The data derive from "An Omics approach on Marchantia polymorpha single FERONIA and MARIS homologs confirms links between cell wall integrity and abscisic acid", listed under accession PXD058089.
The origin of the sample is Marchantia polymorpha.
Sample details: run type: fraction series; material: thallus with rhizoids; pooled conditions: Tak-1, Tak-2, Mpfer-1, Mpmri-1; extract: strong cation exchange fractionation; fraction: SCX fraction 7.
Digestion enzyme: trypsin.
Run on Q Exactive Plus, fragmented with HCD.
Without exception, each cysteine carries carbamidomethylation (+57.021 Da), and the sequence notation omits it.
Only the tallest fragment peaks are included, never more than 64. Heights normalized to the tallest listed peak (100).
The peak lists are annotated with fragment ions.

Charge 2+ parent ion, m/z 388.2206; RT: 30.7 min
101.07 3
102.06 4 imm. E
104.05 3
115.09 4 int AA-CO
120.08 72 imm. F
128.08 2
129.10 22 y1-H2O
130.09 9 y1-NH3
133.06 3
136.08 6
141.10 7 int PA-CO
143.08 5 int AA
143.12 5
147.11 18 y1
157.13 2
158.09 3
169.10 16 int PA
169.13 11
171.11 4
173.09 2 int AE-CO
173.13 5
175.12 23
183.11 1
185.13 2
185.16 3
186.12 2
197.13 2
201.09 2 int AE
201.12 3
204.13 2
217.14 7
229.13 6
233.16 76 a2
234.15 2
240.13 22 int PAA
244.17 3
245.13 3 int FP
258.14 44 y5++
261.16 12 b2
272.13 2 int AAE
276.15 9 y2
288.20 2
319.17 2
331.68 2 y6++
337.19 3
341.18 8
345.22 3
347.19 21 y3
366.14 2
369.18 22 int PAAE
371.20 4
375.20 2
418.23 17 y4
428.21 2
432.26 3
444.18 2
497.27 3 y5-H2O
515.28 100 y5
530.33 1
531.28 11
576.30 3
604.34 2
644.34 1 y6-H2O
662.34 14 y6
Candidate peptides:
#1 IFPAAEK (secure)
Modified residues: none; Monoisotopic mass: 774.4276 Da; Precursor error: -1.2 ppm; Bonds covered: 6 of 6; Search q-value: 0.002; Protein match: RNA helicase (AXG93_1923s1700, A0A176VDJ7); Organism: Marchantia polymorpha; Observed mass: 774.427 Da; Order not shown by the fragments: none